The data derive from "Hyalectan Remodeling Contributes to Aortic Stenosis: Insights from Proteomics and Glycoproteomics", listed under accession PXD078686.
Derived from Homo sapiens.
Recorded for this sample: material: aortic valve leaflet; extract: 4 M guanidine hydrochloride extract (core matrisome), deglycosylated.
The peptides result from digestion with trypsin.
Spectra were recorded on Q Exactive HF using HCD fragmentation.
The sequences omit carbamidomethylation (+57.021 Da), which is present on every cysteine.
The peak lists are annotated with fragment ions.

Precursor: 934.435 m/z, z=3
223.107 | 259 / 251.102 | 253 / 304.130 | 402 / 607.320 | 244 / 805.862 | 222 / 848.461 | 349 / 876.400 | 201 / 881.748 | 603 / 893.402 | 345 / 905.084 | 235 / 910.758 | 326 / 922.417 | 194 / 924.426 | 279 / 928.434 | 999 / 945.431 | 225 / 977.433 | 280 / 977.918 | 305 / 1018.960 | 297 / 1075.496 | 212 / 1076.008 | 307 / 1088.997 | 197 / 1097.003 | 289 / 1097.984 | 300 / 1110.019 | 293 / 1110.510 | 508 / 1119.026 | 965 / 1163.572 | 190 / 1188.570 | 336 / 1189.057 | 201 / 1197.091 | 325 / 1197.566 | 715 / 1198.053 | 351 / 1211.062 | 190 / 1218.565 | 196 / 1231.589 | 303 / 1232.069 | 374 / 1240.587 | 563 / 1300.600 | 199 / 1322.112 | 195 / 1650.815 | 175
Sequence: no peptide assigned